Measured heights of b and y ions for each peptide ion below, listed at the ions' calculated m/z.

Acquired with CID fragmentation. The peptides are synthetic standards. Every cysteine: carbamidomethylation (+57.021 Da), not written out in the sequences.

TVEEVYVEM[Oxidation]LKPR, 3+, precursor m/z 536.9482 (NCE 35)
{175.119, 211} <y1>
{201.123, 9999} <b2>
{257.179, 89} <y4(2+)>
{272.172, 854} <y2>
{330.166, 1935} <b3>
{395.218, 2224} <y6(2+)>
{400.267, 228} <y3>
{444.752, 4101} <y7(2+)>
{459.209, 1875} <b4>
{513.351, 521} <y4>
{526.284, 8891} <y8(2+)>
{558.277, 1286} <b5>
{575.818, 4680} <y9(2+)>
{640.339, 9247} <y10(2+)>
{660.386, 356} <y5>
{669.336, 33} <b11(2+)>
{717.863, 239} <b12(2+)>
{721.340, 392} <b6>
{754.395, 2149} <y12(2+)>
{789.429, 302} <y6>
{820.409, 192} <b7>
{888.497, 219} <y7>
{949.451, 73} <b8>
{1051.560, 48} <y8>
{1096.487, 18} <b9>
{1150.629, 24} <y9>
{1209.571, 10} <b10>

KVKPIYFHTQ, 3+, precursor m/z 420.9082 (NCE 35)
{147.076, 2563} <y1>
{227.163, 147} <b4(2+)>
{228.171, 1139} <b2>
{248.124, 2541} <y2>
{266.629, 213} <y4(2+)>
{283.705, 1094} <b5(2+)>
{348.161, 1854} <y5(2+)>
{356.266, 575} <b3>
{365.237, 723} <b6(2+)>
{385.183, 1459} <y3>
{404.703, 228} <y6(2+)>
{438.771, 190} <b7(2+)>
{453.229, 881} <y7(2+)>
{453.318, 881} <b4>
{507.300, 3816} <b8(2+)>
{517.277, 842} <y8(2+)>
{532.251, 2440} <y4>
{557.824, 9999} <b9(2+)>
{566.402, 1111} <b5>
{566.811, 6103} <y9(2+)>
{695.315, 3247} <y5>
{729.466, 84} <b6>
{808.399, 96} <y6>
{876.534, 34} <b7>
{905.452, 968} <y7>

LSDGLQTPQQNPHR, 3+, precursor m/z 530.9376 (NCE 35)
{175.119, 145} <y1>
{201.123, 693} <b2>
{205.119, 49} <y3(2+)>
{262.140, 33} <y4(2+)>
{312.178, 39} <y2>
{316.150, 221} <b3>
{326.170, 38} <y5(2+)>
{373.172, 242} <b4>
{390.199, 71} <y6(2+)>
{409.231, 407} <y3>
{438.725, 1592} <y7(2+)>
{486.256, 826} <b5>
{489.249, 2391} <y8(2+)>
{523.274, 230} <y4>
{553.279, 1542} <y9(2+)>
{609.821, 778} <y10(2+)>
{614.314, 435} <b6>
{638.331, 2433} <y11(2+)>
{651.332, 153} <y5>
{695.845, 9999} <y12(2+)>
{708.847, 202} <b13(2+)>
{715.362, 157} <b7>
{739.361, 4394} <y13(2+)>
{779.391, 15} <y6>
{876.443, 334} <y7>
{940.473, 15} <b9>
{977.491, 84} <y8>
{1068.532, 16} <b10>
{1182.575, 20} <b11>
{1218.634, 8} <y10>

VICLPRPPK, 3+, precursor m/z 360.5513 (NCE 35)
{122.586, 2} <y2(2+)>
{147.113, 320} <y1>
{171.113, 60} <y3(2+)>
{213.160, 1185} <b2>
{244.166, 110} <y2>
{249.163, 840} <y4(2+)>
{297.690, 220} <y5(2+)>
{341.218, 388} <y3>
{370.218, 42} <b6(2+)>
{373.190, 133} <b3>
{434.247, 9999} <y7(2+)>
{467.271, 409} <b8(2+)>
{486.274, 303} <b4>
{490.789, 1171} <y8(2+)>
{497.319, 104} <y4>
{583.327, 12} <b5>
{594.372, 362} <y5>
{707.456, 6} <y6>
{739.428, 31} <b6>
{836.481, 13} <b7>

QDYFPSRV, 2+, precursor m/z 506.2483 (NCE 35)
{244.093, 769} <b2>
{274.187, 115} <y2>
{303.174, 366} <y5(2+)>
{361.219, 516} <y3>
{384.706, 257} <y6(2+)>
{407.156, 1157} <b3>
{442.219, 424} <y7(2+)>
{447.709, 628} <b7(2+)>
{458.272, 9999} <y4>
{554.225, 893} <b4>
{605.341, 1483} <y5>
{651.277, 185} <b5>
{738.309, 65} <b6>
{768.404, 1100} <y6>
{883.431, 180} <y7>
{894.410, 15} <b7>

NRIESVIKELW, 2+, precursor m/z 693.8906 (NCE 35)
{205.097, 340} <y1>
{271.151, 260} <b2>
{318.181, 819} <y2>
{350.193, 40} <b6(2+)>
{384.235, 208} <b3>
{406.735, 53} <b7(2+)>
{437.755, 12} <y7(2+)>
{447.224, 218} <y3>
{470.782, 349} <b8(2+)>
{502.277, 26} <y8(2+)>
{513.278, 1759} <b4>
{535.304, 5942} <b9(2+)>
{575.319, 1697} <y4>
{591.846, 7738} <b10(2+)>
{600.310, 1413} <b5>
{636.869, 70} <y10(2+)>
{688.403, 11} <y5>
{699.378, 2331} <b6>
{787.471, 78} <y6>
{812.462, 9999} <b7>
{874.503, 428} <y7>
{940.557, 3606} <b8>
{1003.546, 74} <y8>
{1069.600, 1449} <b9>
{1116.630, 153} <y9>
{1182.684, 195} <b10>
{1272.731, 1} <y10>

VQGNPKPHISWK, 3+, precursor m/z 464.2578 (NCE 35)
{147.113, 52} <y1>
{167.100, 18} <y2(2+)>
{228.134, 770} <b2>
{267.158, 31} <y4(2+)>
{285.156, 92} <b3>
{312.677, 171} <b6(2+)>
{333.192, 70} <y2>
{361.203, 49} <b7(2+)>
{384.214, 383} <y6(2+)>
{399.199, 344} <b4>
{420.224, 233} <y3>
{429.733, 158} <b8(2+)>
{486.275, 107} <b9(2+)>
{496.787, 1333} <y8(2+)>
{533.308, 231} <y4>
{553.809, 382} <y9(2+)>
{582.320, 9999} <y10(2+)>
{622.830, 79} <b11(2+)>
{624.346, 100} <b6>
{646.349, 2048} <y11(2+)>
{670.367, 60} <y5>
{721.399, 3} <b7>
{767.420, 658} <y6>
{858.458, 14} <b8>
{895.515, 14} <y7>
{971.542, 8} <b9>
{992.568, 32} <y8>

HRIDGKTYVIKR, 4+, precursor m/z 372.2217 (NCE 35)
{136.422, 655} <b3(3+)>
{139.438, 64} <y3(3+)>
{147.587, 421} <b2(2+)>
{152.111, 60} <y2(2+)>
{172.460, 125} <y4(3+)>
{174.764, 72} <b4(3+)>
{175.119, 3491} <y1>
{204.129, 180} <b3(2+)>
{208.653, 1061} <y3(2+)>
{236.470, 115} <b6(3+)>
{258.187, 828} <y4(2+)>
{260.497, 50} <y6(3+)>
{261.643, 6440} <b4(2+)>
{270.152, 373} <b7(3+)>
{290.154, 251} <b5(2+)>
{294.167, 1432} <b2>
{303.196, 6210} <y7(3+)>
{303.214, 6210} <y2>
{322.203, 9999} <y8(3+)>
{324.507, 704} <b8(3+)>
{339.719, 959} <y5(2+)>
{354.201, 1992} <b6(2+)>
{357.530, 2844} <b9(3+)>
{390.242, 1571} <y6(2+)>
{398.240, 291} <y10(3+)>
{404.725, 1133} <b7(2+)>
{407.251, 300} <b3>
{416.298, 8114} <y3>
{437.923, 779} <b11(3+)>
{450.273, 1378} <y11(3+)>
{454.290, 674} <y7(2+)>
{482.801, 2939} <y8(2+)>
{486.257, 1357} <b8(2+)>
{515.366, 2253} <y4>
{522.278, 4277} <b4>
{535.791, 1399} <b9(2+)>
{540.314, 288} <y9(2+)>
{579.300, 217} <b5>
{592.333, 618} <b10(2+)>
{656.380, 152} <b11(2+)>
{678.430, 413} <y5>
{707.395, 185} <b6>
{779.477, 354} <y6>
{808.442, 31} <b7>

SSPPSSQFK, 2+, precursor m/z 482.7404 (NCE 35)
{147.113, 36} <y1>
{175.071, 152} <b2>
{255.140, 29} <y4(2+)>
{272.124, 38} <b3>
{294.181, 17} <y2>
{298.656, 1} <y5(2+)>
{347.182, 12} <y6(2+)>
{369.177, 24} <b4>
{395.708, 9999} <y7(2+)>
{422.240, 8} <y3>
{439.224, 58} <y8(2+)>
{456.209, 15} <b5>
{509.272, 16} <y4>
{543.241, 8} <b6>
{596.304, 22} <y5>
{671.299, 16} <b7>
{693.357, 285} <y6>
{790.409, 590} <y7>
{818.368, 16} <b8>

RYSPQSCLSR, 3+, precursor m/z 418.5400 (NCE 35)
{175.119, 540} <y1>
{188.121, 102} <y3(2+)>
{204.106, 38} <b3(2+)>
{252.632, 119} <b4(2+)>
{262.151, 972} <y2>
{268.136, 528} <y4(2+)>
{311.652, 1059} <y5(2+)>
{316.661, 2502} <b5(2+)>
{320.172, 271} <b2>
{360.177, 1249} <b6(2+)>
{375.235, 1440} <y3>
{375.682, 1440} <y6(2+)>
{407.204, 9999} <b3>
{424.208, 150} <y7(2+)>
{440.193, 523} <b7(2+)>
{467.724, 203} <y8(2+)>
{496.735, 2995} <b8(2+)>
{504.257, 1412} <b4>
{535.266, 1390} <y4>
{540.251, 469} <b9(2+)>
{549.256, 242} <y9(2+)>
{622.298, 2147} <y5>
{632.315, 657} <b5>
{719.347, 203} <b6>
{750.356, 66} <y6>
{879.378, 24} <b7>
{934.441, 4} <y8>

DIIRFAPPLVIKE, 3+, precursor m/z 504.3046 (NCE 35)
{148.060, 84} <y1>
{195.123, 14} <y3(2+)>
{229.118, 322} <b2>
{244.658, 73} <y4(2+)>
{249.655, 10} <b4(2+)>
{276.155, 204} <y2>
{323.190, 140} <b5(2+)>
{342.202, 44} <b3>
{349.726, 353} <y6(2+)>
{358.708, 2568} <b6(2+)>
{389.239, 501} <y3>
{398.252, 9999} <y7(2+)>
{407.235, 2502} <b7(2+)>
{455.761, 1236} <b8(2+)>
{488.308, 1141} <y4>
{498.303, 109} <b4>
{512.303, 463} <b9(2+)>
{561.837, 464} <b10(2+)>
{585.356, 216} <y10(2+)>
{601.392, 551} <y5>
{618.379, 759} <b11(2+)>
{641.898, 1828} <y11(2+)>
{645.372, 213} <b5>
{682.427, 973} <b12(2+)>
{698.440, 1860} <y12(2+)>
{698.445, 1860} <y6>
{716.409, 4184} <b6>
{795.497, 2113} <y7>
{813.462, 97} <b7>
{866.535, 8} <y8>
{910.515, 17} <b8>
{1013.603, 9} <y9>
{1023.599, 97} <b9>
{1122.667, 77} <b10>
{1235.751, 75} <b11>

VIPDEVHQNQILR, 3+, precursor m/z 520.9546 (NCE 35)
{175.119, 45} <y1>
{201.147, 41} <y3(2+)>
{213.160, 9999} <b2>
{288.203, 66} <y2>
{310.213, 88} <b3>
{322.198, 10} <y5(2+)>
{386.227, 95} <y6(2+)>
{401.287, 98} <y3>
{454.757, 110} <y7(2+)>
{504.291, 594} <y8(2+)>
{529.346, 45} <y4>
{554.282, 153} <b5>
{568.812, 241} <y9(2+)>
{580.788, 113} <b10(2+)>
{626.326, 352} <y10(2+)>
{637.330, 82} <b11(2+)>
{643.389, 125} <y5>
{653.350, 21} <b6>
{674.852, 1177} <y11(2+)>
{693.872, 60} <b12(2+)>
{771.447, 35} <y6>
{790.409, 66} <b7>
{908.506, 36} <y7>
{918.468, 3} <b8>

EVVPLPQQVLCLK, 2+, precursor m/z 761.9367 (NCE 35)
{229.118, 168} <b2>
{260.197, 69} <y2>
{328.187, 364} <b3>
{420.228, 179} <y3>
{425.239, 41} <b4>
{493.279, 984} <y8(2+)>
{533.312, 292} <y4>
{538.324, 170} <b5>
{549.821, 24} <y9(2+)>
{598.347, 9999} <y10(2+)>
{632.380, 230} <y5>
{635.376, 54} <b6>
{647.881, 1871} <y11(2+)>
{697.415, 90} <y12(2+)>
{888.497, 68} <y7>
{891.493, 46} <b8>
{985.550, 1854} <y8>
{990.562, 87} <b9>
{1098.634, 53} <y9>
{1103.646, 105} <b10>
{1195.687, 2651} <y10>
{1263.677, 59} <b11>
{1294.755, 68} <y11>
{1376.761, 113} <b12>
{1393.824, 15} <y12>